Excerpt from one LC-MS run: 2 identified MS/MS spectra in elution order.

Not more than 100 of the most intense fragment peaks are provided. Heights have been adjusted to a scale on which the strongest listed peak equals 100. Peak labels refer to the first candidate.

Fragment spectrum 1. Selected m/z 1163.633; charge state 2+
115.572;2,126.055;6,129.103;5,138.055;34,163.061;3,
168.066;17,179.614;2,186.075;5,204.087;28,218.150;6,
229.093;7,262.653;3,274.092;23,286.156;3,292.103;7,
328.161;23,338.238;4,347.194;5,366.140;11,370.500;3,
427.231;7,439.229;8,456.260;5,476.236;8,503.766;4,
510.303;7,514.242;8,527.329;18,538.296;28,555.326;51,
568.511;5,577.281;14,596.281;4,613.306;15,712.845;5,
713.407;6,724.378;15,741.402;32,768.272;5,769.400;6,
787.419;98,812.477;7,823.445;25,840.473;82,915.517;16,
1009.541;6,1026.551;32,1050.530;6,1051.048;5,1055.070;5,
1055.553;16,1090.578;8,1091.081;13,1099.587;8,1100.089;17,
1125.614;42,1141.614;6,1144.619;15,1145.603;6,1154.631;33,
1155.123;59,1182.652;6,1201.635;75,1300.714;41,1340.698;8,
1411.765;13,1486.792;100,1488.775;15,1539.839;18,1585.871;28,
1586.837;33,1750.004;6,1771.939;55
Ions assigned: 218.15 y2, 347.19 y3, 476.24 y4, 577.28 y5, 787.42 y7, 915.52 y8, 1144.62 y10, 1201.64 y11, 1300.71 y12, 1486.79 y13, 1585.87 y14, 1771.94 y15, 1099.59 y19++, 456.26 b4, 555.33 b5, 741.40 b6, 840.47 b7, 1026.55 b8, 1125.61 b9, 1182.65 b10, 1411.77 b12, 1539.84 b13, 1750.00 b15, 1055.07 b18++, 1090.58 b19++, 129.10 y1-H2O, 769.40 y7-H2O, 1091.08 y19-NH3++, 439.23 b4-NH3, 538.30 b5-NH3, 724.38 b6-NH3, 823.45 b7-NH3, 1009.54 b8-NH3, 527.33 a5, 713.41 a6, 812.48 a7, 1154.63 p-H2O++, 1155.12 p-NH3++, 229.09 internal NN, 286.16 internal VW, 328.16 internal VNN, 427.23 internal VNNV, 514.24 internal NNVW, 1100.09 y19++ isotope
Putative IDs:
1. KVNNVWVWVGTQKPLTEEAK (confidence 99%)

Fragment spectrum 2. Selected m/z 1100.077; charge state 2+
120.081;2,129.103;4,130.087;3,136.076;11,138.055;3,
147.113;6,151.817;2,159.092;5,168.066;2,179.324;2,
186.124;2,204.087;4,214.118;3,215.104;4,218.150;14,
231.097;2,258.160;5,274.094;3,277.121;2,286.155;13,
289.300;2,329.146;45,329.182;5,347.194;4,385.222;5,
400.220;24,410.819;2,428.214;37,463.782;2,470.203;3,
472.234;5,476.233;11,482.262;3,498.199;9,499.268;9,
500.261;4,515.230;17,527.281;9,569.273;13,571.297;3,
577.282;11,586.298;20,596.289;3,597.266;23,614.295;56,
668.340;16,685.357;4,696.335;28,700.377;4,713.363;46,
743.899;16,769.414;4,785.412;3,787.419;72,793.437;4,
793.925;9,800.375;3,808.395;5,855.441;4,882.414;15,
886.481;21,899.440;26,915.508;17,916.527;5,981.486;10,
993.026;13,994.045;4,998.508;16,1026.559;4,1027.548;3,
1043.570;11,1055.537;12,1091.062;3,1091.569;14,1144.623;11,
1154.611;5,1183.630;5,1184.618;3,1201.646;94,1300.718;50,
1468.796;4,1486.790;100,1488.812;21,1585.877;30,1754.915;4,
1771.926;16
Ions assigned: 147.11 y1, 218.15 y2, 347.19 y3, 476.23 y4, 577.28 y5, 787.42 y7, 915.51 y8, 1043.57 y9, 1144.62 y10, 1201.65 y11, 1300.72 y12, 1486.79 y13, 743.90 y13++, 1585.88 y14, 793.44 y14++, 1771.93 y15, 886.48 y15++, 993.03 y17++, 215.10 b2, 329.15 b3, 428.21 b4, 614.30 b5, 713.36 b6, 899.44 b7, 998.51 b8, 1055.54 b9, 129.10 y1-H2O, 130.09 y1-NH3, 329.18 y3-H2O, 769.41 y7-H2O, 1026.56 y9-NH3, 1183.63 y11-H2O, 1184.62 y11-NH3, 1468.80 y13-H2O, 1754.92 y15-NH3, 596.29 b5-H2O, 597.27 b5-NH3, 696.34 b6-NH3, 882.41 b7-NH3, 981.49 b8-NH3, 400.22 a4, 586.30 a5, 1091.06 p-H2O++, 1091.57 p-NH3++, 186.12 internal NV-CO, 214.12 internal NV, 231.10 internal TE, 258.16 internal VW-CO, 286.16 internal VW, 385.22 internal VWV, 472.23 internal WVW, 499.27 internal NVWV, 159.09 imm W
Putative IDs:
1. VN(deam)NVWVWVGTQKPLTEEAK (confidence 95%)

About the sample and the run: The biological material was derived from Homo sapiens. Proteolysis was carried out with trypsin. The fragments were produced by HCD.